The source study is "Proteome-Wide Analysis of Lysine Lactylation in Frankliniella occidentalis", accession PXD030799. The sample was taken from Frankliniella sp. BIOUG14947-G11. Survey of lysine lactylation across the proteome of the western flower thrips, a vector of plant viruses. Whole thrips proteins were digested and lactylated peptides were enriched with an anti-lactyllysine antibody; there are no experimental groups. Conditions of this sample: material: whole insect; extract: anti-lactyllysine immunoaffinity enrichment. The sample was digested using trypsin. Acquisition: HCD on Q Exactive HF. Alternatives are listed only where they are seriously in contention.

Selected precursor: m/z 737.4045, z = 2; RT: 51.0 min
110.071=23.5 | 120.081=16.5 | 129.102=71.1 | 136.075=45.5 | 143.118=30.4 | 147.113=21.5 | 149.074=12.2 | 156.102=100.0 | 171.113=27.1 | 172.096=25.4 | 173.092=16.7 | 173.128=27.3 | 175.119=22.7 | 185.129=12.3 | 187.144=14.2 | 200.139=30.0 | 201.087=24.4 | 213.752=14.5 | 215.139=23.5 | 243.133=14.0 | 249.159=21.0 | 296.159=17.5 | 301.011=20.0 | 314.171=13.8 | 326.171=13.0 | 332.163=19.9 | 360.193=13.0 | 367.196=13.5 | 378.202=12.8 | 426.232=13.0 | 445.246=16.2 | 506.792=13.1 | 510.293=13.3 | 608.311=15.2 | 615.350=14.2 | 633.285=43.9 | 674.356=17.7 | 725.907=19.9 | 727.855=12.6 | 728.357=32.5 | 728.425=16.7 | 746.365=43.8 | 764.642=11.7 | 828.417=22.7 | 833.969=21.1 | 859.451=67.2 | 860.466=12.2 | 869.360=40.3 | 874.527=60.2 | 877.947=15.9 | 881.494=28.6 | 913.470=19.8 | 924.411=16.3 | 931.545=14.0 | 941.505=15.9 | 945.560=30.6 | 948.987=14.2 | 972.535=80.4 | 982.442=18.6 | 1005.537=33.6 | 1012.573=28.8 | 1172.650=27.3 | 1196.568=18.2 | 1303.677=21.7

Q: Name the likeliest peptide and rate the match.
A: AVMK(lac)LLINEEGGK, probability 0.90

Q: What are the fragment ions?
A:
147.113  y1
633.285  y6
746.365  y7
859.451  y8
972.535  y9
1172.650  y10
1303.677  y11
171.113  b2
615.350  b5
129.102  y1-H2O
728.357  y7-H2O
143.118  a2
445.246  int MK(lac)L